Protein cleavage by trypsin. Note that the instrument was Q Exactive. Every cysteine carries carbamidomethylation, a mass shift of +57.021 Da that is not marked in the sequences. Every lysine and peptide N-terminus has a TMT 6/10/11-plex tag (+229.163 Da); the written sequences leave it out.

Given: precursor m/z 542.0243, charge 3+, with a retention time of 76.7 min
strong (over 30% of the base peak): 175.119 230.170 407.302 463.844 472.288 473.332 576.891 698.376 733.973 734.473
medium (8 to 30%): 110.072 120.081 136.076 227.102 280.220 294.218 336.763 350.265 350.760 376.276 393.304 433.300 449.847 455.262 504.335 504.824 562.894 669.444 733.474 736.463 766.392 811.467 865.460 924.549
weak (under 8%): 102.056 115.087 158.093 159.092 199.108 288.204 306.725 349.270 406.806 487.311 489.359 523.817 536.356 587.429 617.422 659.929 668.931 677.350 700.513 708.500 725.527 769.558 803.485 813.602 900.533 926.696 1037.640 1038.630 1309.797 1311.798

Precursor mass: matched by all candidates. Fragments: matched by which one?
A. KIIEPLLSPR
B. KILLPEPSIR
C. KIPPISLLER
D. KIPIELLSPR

B = KILLPEPSIR.

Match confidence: 99%
Fragment assignments:
175.12  y1
288.20  y2
472.29  y4
811.47  y7
924.55  y8
1037.64  y9
587.43  b1
294.22  b1(2+)
700.51  b2
350.76  b2(2+)
813.60  b3
407.30  b3(2+)
463.84  b4(2+)
576.89  b6(2+)
668.93  b8(2+)
158.09  y1-NH3
455.26  y4-NH3
659.93  b8-H2O(2+)
199.11  int(PE-CO)
227.10  int(PE)
102.06  immonium E
230.17  cleaved tag